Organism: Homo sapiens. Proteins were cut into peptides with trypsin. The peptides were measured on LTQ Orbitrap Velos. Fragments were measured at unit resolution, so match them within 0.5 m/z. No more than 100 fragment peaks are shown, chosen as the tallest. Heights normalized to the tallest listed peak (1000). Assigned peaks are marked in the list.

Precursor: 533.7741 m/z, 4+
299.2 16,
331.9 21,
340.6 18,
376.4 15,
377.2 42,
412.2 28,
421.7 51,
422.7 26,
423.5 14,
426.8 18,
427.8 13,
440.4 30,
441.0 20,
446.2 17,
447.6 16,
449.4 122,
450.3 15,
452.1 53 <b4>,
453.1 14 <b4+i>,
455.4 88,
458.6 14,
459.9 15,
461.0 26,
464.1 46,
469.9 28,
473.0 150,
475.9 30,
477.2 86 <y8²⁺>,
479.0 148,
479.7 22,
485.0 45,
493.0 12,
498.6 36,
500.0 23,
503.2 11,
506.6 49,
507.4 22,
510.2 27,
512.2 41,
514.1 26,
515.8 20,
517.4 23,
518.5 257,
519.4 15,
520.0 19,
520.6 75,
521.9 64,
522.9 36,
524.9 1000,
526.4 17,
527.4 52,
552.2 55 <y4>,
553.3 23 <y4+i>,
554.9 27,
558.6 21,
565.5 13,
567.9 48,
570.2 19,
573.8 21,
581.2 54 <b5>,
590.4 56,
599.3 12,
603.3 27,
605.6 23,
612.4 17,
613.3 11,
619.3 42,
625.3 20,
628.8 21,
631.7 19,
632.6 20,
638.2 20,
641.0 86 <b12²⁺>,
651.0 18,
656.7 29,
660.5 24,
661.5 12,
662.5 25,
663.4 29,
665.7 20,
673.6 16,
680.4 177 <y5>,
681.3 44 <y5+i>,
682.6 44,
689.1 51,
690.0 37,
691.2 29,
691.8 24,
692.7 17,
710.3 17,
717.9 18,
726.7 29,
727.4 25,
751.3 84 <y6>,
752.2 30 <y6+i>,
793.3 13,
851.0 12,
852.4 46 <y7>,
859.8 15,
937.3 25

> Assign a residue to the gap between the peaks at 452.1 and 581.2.
A residue mass of 129.0, that of glutamate (E), matches the observed gap of 129.1.

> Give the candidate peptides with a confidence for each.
{"HANEEEKKAAATTAQEYLK": "99%"}

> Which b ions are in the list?
b4, b5 and b12.

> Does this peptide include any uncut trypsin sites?
2, namely after K7 and K8.

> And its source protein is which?
Villin-1 (VIL1, P09327), residues 665 to 683.